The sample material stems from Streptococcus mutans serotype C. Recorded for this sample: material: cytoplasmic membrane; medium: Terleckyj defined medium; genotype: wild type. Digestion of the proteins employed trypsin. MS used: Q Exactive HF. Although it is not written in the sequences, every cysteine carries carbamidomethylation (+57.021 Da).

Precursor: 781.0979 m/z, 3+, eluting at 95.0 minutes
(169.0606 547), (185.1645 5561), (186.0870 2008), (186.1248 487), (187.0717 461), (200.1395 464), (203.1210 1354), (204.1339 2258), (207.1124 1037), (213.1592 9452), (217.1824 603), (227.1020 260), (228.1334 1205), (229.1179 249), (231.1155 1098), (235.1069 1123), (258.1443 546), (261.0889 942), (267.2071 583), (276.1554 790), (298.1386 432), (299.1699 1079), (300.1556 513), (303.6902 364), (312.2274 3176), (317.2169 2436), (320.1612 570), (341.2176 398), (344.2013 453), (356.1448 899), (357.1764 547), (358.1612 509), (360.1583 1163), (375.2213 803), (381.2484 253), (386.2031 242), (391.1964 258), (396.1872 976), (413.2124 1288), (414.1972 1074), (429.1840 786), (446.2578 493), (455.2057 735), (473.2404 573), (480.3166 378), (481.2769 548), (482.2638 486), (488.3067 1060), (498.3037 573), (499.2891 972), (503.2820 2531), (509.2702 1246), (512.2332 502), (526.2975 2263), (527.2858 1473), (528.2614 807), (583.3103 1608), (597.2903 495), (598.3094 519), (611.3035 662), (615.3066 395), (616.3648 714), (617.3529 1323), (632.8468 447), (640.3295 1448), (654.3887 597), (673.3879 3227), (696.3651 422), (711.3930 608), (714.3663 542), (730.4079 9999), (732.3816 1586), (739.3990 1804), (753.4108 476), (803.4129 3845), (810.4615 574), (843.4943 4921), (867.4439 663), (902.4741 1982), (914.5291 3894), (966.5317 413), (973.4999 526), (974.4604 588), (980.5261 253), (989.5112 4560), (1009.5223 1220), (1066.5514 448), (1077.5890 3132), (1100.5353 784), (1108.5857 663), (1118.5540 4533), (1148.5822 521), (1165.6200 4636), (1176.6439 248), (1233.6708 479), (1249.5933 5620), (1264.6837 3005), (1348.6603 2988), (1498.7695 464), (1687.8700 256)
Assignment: ANINLKPEEVGVYAIGGLGEIGK
How sure: 99%
Formula: C105H173N27O33; Theoretical neutral mass: 2340.2689 Da; Matched intensity: 49%; Order taken from the database: A1-N2, P7-E9, G22-K23
Peak annotations: [(204.1339, "y2"), (317.2169, "y3"), (446.2578, "y4"), (503.2820, "y5"), (616.3648, "y6"), (673.3879, "y7"), (730.4079, "y8"), (843.4943, "y9"), (914.5291, "y10"), (1077.5890, "y11"), (1176.6439, "y12"), (1233.6708, "y13"), (617.3529, "y13²⁺"), (1687.8700, "y17"), (186.0870, "b2"), (299.1699, "b3"), (413.2124, "b4"), (526.2975, "b5"), (654.3887, "b6"), (1009.5223, "b9"), (1108.5857, "b10"), (1165.6200, "b11"), (583.3103, "b11²⁺"), (1264.6837, "b12"), (632.8468, "b12²⁺"), (714.3663, "b13²⁺"), (1498.7695, "b14"), (186.1248, "y2-H2O"), (169.0606, "b2-NH3"), (396.1872, "b4-NH3"), (509.2702, "b5-NH3"), (1148.5822, "b11-NH3"), (498.3037, "a5"), (187.0717, "int GE"), (200.1395, "int NI-CO"), (207.1124, "int YA-CO"), (227.1020, "int PE"), (228.1334, "int NI"), (229.1179, "int EV"), (235.1069, "int YA"), (300.1556, "int LGE"), (320.1612, "int GVY"), (341.2176, "int INL"), (356.1448, "int PEE"), (357.1764, "int GLGE"), (358.1612, "int EEV"), (391.1964, "int GVYA"), (512.2332, "int PEEVG"), (611.3035, "int PEEVGV")]
Likely interfering peptide: VLVMESVADELVEK/2 at m/z 780.91, with b2 213.1592, y2 276.1554, b3 312.2274, y3 375.2213, y4 488.3067, y7 803.4129, y8 902.4741, y9 989.5112, y10 1118.5540, y11 1249.5933, y12 1348.6603